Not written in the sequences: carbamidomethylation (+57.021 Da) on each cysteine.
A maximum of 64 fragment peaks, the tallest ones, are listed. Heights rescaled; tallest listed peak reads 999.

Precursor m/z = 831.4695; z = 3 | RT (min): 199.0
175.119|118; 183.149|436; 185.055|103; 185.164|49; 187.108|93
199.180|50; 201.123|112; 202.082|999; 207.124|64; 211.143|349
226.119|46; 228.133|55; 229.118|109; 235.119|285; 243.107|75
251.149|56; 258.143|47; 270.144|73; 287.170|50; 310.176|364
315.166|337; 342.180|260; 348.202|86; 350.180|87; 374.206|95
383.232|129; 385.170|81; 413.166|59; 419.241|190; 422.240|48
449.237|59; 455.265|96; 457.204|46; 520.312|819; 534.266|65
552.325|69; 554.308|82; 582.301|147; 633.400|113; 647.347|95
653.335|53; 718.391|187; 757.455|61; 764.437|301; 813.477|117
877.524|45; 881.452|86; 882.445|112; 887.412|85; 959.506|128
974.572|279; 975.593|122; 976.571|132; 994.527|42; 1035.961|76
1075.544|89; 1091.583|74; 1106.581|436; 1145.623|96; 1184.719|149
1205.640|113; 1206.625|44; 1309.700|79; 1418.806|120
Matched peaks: 310.176 y_2 | 520.312 y_4 | 633.400 y_5 | 764.437 y_6 | 877.524 y_7 | 974.572 y_8 | 1184.719 y_10 | 1418.806 y_12 | 202.082 b_2 | 315.166 b_3 | 1145.623 b_11 | 374.206 y_6-NH3²⁺ | 185.055 b_2-NH3 | 287.170 a_3 | 183.149 internal PL-CO | 201.123 internal ID-CO | 207.124 internal PH-CO | 211.143 internal PL | 228.133 internal NL | 229.118 internal ID | 235.119 internal PH | 251.149 internal HL | 348.202 internal PHL | 419.241 internal IAPH | 455.265 internal LPIM | 552.325 internal PLPIM | 582.301 internal PHLAY
Rank 1: SNLIDIAPHLAYPLPIMLPIYK
Confidence: 0.99
Theoretical neutral mass: 2491.3913 Da
Mass error: -1.8 ppm
Intensity explained: 62%
Cleavages seen: 11 of 21
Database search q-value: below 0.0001
Residues the ladder does not order: S1-N2, I4-L10, P13-L14, P19-I20, Y21-K22

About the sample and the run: Species of origin: Schistosoma mansoni. Recorded for this sample: material: male head; time: adult, 45 days after mouse infection; sex: male. The proteins had been digested by trypsin.